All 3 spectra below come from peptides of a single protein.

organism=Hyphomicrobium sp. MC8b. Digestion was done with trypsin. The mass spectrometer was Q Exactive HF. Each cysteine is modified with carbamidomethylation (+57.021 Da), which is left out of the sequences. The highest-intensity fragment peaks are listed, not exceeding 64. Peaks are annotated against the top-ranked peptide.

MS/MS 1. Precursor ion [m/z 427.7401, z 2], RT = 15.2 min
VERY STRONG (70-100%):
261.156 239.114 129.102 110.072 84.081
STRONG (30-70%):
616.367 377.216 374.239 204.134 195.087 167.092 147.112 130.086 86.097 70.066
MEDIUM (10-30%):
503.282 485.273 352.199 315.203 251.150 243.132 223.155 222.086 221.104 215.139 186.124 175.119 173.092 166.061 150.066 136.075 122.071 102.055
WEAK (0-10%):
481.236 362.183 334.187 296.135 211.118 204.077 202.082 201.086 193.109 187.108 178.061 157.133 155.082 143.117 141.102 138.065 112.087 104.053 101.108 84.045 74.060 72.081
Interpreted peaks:
147.112 → y1
204.134 → y2
261.156 → y3
374.239 → y4
503.282 → y5
616.367 → y6
377.216 → y7^2
239.114 → b2
352.199 → b3
481.236 → b4
129.102 → y1-18
130.086 → y1-17
186.124 → y2-18
187.108 → y2-17
485.273 → y5-18
221.104 → b2-18
334.187 → b3-18
74.060 → a1
211.118 → a2
215.139 → LE-28 internal
223.155 → HL-28 internal
243.132 → LE internal
251.150 → HL internal
84.045 → imm(E-18)
84.081 → imm(K-17)
86.097 → imm(L/I)
101.108 → imm(K)
102.055 → imm(E)
110.072 → imm(H)
Assignment: THLELGGK (99%)

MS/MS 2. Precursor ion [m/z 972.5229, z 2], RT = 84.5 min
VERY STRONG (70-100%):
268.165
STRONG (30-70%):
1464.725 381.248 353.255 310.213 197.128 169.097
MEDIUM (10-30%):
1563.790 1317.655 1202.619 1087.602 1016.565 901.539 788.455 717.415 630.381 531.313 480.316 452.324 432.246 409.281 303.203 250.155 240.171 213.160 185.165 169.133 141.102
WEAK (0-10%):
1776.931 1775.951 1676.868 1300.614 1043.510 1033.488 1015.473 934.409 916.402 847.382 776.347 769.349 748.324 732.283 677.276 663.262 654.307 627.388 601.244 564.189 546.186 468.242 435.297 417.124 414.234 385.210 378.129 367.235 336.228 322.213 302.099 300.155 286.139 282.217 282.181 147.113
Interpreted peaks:
147.113 → y1
303.203 → y3
432.246 → y4
531.313 → y5
630.381 → y6
717.415 → y7
788.455 → y8
901.539 → y9
1016.565 → y10
1087.602 → y11
1202.619 → y12
1317.655 → y13
1464.725 → y14
1563.790 → y15
1676.868 → y16
1775.951 → y17
169.097 → b2
268.165 → b3
381.248 → b4
480.316 → b5
627.388 → b6
1043.510 → b10
414.234 → y4-18
1300.614 → y13-17
250.155 → b3-18
141.102 → a2
240.171 → a3
353.255 → a4
452.324 → a5
169.133 → PV-28 internal
185.165 → VI-28 internal
197.128 → PV internal
213.160 → VI internal
286.139 → VEG internal
300.155 → ADI internal
302.099 → DDA internal
310.213 → PVI internal
378.129 → FDD internal
385.210 → VVEG internal
409.281 → PVIV internal
417.124 → DDAD internal
Assignment: APVIVFDDADIASVVEGVK (99%)

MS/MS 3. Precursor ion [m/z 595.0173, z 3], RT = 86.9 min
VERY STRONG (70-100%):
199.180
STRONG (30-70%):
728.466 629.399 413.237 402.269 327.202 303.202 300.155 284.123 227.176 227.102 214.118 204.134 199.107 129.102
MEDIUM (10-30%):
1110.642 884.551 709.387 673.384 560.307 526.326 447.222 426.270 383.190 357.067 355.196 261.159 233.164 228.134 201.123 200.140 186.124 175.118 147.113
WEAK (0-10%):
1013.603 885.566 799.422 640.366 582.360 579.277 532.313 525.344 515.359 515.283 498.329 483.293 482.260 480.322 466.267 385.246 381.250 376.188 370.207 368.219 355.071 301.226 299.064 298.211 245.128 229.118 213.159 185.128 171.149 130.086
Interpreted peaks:
147.113 → y1
204.134 → y2
303.202 → y3
402.269 → y4
515.359 → y5
629.399 → y6
728.466 → y7
884.551 → y9
1013.603 → y10
1110.642 → y11
227.176 → b2
298.211 → b3
413.237 → b4
526.326 → b5
673.384 → b6
129.102 → y1-18
130.086 → y1-17
186.124 → y2-18
385.246 → y4-17
498.329 → y5-17
199.180 → a2
185.128 → IA internal
199.107 → PE-28 internal
200.140 → NI-28 internal
201.123 → DI-28 internal
213.159 → IV internal
214.118 → VN internal
227.102 → PE internal
228.134 → NI internal
229.118 → DI internal
233.164 → IF-28 internal
245.128 → FP internal
261.159 → IF internal
284.123 → PEG internal
300.155 → IAD internal
327.202 → VNI internal
370.207 → GVVN internal
376.188 → DIF internal
383.190 → PEGV internal
426.270 → VVNI internal
447.222 → ADIF internal
482.260 → PEGVV internal
Assignment: IIADIFPEGVVNIVVGK (99%)

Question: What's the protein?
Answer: Aminobutyraldehyde dehydrogenase (SAMN04488557_2568, A0A1I7NL48, Hyphomicrobium facile).

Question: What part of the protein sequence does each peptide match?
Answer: IIADIFPEGVVNIVVGK (188-204), THLELGGK (244-251), APVIVFDDADIASVVEGVK (252-270).

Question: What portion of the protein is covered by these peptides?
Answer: 9% of the sequence (44 out of 475 residues).